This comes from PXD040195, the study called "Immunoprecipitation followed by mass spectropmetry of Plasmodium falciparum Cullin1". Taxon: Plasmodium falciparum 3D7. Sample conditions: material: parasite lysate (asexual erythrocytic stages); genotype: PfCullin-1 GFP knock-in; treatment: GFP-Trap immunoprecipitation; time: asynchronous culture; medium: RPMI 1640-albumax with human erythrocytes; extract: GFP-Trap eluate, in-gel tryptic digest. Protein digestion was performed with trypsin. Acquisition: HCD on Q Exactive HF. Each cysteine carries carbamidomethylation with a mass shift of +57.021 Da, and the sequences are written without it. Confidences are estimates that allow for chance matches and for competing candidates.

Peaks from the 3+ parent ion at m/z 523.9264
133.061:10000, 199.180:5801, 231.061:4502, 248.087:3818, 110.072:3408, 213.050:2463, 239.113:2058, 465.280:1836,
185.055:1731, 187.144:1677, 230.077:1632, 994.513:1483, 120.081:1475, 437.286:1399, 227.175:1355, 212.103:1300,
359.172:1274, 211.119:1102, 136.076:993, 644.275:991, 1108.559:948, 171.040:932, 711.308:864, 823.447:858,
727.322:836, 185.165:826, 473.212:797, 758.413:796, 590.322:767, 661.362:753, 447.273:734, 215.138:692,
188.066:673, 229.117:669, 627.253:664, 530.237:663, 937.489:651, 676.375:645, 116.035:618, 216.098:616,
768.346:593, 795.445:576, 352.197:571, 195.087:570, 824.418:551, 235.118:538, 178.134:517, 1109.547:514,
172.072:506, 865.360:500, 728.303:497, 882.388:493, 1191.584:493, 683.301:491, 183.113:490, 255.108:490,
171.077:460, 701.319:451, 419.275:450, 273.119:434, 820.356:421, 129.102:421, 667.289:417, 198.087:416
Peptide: IITHPNFNGNTLDN - confident, 99%
Chemical formula: C68H104N20O23
Calculated monoisotopic mass: 1568.7583 Da
Mass error: -0.6 ppm
Matched intensity: 73%
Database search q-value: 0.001
Organism: Sus scrofa
Precursor neutral mass: 1568.757 Da
Order taken from the database: T3-H4, P5-N6, T11-L12
Explained peaks:
immonium H: 110.072
y1-NH3: 116.035
immonium F: 120.081
y1: 133.061
internal-NG: 172.072
internal-IT-CO: 187.144
internal-NT-H2O: 198.087
a2: 199.180
internal-TH-CO: 211.119
internal-PN: 212.103
internal-IT: 215.138
internal-NT: 216.098
b2: 227.175
internal-LD: 229.117
y2-H2O: 230.077
y2-NH3: 231.061
internal-HP: 235.118
internal-TH: 239.113
y2: 248.087
internal-GNT-H2O: 255.108
internal-GNT: 273.119
internal-ITH: 352.197
internal-PNF: 359.172
a4: 437.286
b4-H2O: 447.273
b4: 465.280
internal-PNFN: 473.212
internal-PNFNG: 530.237
internal-PNFNGN: 644.275
b6: 676.375
b7: 823.447
b8: 937.489
b9: 994.513
b10: 1108.559
b11-H2O: 1191.584